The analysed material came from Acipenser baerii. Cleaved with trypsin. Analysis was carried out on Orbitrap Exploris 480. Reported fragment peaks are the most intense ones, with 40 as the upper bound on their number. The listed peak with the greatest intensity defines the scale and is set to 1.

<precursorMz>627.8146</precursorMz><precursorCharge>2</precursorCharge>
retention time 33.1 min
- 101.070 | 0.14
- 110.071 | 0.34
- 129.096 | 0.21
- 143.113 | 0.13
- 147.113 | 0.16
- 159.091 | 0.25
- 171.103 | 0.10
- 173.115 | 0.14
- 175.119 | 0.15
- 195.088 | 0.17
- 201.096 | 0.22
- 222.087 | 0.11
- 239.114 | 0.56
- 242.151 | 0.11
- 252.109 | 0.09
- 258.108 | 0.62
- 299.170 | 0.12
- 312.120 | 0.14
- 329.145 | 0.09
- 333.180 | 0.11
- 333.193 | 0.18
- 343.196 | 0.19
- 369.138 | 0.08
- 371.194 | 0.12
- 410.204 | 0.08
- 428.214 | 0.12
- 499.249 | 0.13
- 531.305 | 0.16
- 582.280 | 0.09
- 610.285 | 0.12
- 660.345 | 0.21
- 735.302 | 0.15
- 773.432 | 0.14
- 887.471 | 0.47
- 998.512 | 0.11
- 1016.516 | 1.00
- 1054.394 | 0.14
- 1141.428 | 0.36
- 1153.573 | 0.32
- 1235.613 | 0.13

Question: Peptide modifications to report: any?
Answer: The answer is no.

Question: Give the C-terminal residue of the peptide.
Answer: R (arginine).

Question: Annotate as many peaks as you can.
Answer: y1 at 175.119; y4 at 531.305; y5 at 660.345; y6 at 773.432; y7 at 887.471; y8 at 1016.516; y9 at 1153.573; b2 at 239.114; y8-H2O at 998.512; Imm-H at 110.071; Imm-W at 159.091

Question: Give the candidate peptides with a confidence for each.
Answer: THENIEGIWR (confident, 99%)

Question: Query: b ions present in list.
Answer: b2.

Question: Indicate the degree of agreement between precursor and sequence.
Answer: Calc. m/z 627.8149, error -0.5 ppm.

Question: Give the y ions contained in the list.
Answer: y1, y4, y5, y6, y7, y8 and y9.

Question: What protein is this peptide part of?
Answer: Vitellogenin (EOD39_13742, A0A662YPA3, Acipenser ruthenus), residues 302 to 311; number of other genes with the same peptide: 2.